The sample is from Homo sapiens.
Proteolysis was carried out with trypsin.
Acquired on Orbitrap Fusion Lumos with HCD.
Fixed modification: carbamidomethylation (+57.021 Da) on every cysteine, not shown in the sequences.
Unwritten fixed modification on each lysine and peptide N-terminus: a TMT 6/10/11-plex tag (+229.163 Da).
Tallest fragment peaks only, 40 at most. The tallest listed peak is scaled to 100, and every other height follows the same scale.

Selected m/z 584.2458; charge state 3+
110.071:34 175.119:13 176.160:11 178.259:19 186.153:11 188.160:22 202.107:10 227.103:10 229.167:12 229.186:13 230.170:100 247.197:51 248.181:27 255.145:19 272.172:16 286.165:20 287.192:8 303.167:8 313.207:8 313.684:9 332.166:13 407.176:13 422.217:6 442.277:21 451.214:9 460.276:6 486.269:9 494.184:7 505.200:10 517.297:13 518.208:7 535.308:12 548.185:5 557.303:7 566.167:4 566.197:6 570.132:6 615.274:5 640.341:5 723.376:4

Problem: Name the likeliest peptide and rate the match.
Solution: T[Phospho]FGHNT[Phospho]M[Oxidation]DAVPR (almost certain, 99%)

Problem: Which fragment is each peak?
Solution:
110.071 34 H immonium
175.119 13 y1
176.160 11 ?
178.259 19 ?
186.153 11 ?
188.160 22 ?
202.107 10 ?
227.103 10 ?
229.167 12 ?
229.186 13 ?
230.170 100 tag ion
247.197 51 ?
248.181 27 ?
255.145 19 y2-NH3
272.172 16 y2
286.165 20 ?
287.192 8 ?
303.167 8 ?
313.207 8 ?
313.684 9 ?
332.166 13 ?
407.176 13 ?
422.217 6 ?
442.277 21 y4
451.214 9 y8-H3PO4 2+
460.276 6 b2-H3PO4
486.269 9 ?
494.184 7 ?
505.200 10 ?
517.297 13 b3-H3PO4
518.208 7 ?
535.308 12 ?
548.185 5 ?
557.303 7 y5
566.167 4 ?
566.197 6 ?
570.132 6 ?
615.274 5 b3
640.341 5 y6-CH4SO
723.376 4 ?

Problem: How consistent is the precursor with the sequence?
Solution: Calc. m/z 584.2456, error +0.3 ppm.